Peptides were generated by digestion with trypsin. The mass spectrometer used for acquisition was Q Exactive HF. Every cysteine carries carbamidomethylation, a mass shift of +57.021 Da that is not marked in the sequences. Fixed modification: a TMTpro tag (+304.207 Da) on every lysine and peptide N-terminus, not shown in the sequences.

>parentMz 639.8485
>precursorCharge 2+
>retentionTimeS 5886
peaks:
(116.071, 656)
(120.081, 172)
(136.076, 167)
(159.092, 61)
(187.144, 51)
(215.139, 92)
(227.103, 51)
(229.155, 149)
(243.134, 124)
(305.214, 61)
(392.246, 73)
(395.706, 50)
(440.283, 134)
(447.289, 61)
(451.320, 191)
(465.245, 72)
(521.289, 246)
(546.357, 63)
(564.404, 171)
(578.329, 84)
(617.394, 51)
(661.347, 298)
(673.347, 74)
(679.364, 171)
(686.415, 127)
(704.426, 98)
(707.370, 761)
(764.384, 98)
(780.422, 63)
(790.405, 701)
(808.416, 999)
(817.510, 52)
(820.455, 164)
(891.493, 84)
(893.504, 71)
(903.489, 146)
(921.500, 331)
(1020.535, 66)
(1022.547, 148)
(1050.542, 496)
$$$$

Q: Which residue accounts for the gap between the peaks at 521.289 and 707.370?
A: The residue matching the gap of 186.081 is tryptophan (W), residue mass 186.079.

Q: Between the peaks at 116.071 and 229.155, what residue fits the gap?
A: Delta = 113.084; match: leucine or isoleucine (L/I) (residue mass 113.084).

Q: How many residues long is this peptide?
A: 8 amino acid residues.

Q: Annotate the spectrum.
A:
y1 116.071
y2 229.155
b1 392.246
b2 521.289
b3 707.370
b4 808.416
b5 921.500
b6 1050.542
b4-H2O 790.405
b5-H2O 903.489
a4 780.422
a5 893.504
a6 1022.547
internal TL-CO 187.144
internal TL 215.139
internal LE 243.134
imm(W) 159.092
tag ion 305.214

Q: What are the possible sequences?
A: SEWTLELP - 0.99

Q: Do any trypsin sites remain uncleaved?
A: No missed sites.

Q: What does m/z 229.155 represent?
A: m/z 229.155 is identified as y2, representing the last 2 residues (LP), charge 1+.